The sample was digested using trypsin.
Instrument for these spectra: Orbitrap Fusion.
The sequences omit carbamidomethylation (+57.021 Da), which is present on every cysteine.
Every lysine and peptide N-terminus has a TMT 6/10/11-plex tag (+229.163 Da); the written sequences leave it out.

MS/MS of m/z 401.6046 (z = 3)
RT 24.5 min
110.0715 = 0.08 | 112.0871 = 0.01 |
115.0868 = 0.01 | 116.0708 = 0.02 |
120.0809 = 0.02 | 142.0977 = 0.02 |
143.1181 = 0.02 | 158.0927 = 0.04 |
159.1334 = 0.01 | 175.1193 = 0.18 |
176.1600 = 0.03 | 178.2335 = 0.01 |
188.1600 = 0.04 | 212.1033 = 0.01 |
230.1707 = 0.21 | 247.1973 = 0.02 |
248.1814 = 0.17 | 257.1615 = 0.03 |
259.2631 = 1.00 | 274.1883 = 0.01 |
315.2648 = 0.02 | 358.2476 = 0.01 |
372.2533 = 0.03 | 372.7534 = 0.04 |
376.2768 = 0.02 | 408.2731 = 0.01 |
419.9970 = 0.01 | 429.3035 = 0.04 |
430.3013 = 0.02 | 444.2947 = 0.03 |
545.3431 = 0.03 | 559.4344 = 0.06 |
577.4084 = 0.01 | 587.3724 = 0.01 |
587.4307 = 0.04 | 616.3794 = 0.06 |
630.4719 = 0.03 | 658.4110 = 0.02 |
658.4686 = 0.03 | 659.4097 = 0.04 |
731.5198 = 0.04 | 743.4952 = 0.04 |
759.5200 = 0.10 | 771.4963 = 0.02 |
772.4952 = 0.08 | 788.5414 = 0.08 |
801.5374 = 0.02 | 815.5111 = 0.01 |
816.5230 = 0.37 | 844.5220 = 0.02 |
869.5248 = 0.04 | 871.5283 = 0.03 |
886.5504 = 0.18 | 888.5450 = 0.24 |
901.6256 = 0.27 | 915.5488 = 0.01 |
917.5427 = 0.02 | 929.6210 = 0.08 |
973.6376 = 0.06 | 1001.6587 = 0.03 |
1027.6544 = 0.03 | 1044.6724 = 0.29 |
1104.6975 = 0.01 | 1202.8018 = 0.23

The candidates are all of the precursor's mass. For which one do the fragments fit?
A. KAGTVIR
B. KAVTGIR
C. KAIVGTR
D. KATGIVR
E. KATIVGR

D; KATGIVR. A count of matched b and y ions gives 7 for A, 5 for B, 5 for C, 9 for D and 7 for E.

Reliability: 0.99
Annotated peaks:
Imm-R-NH3	112.0871
y1-NH3	158.0927
y1	175.1193
cleaved tag	230.1707
y2-NH3	257.1615
y2	274.1883
y4	444.2947
y5	545.3431
a1	559.4344
b1	587.4307
y6	616.3794
a2	630.4719
b2	658.4686
a3	731.5198
b3	759.5200
a5	901.6256
b5	929.6210
precursor	1202.8018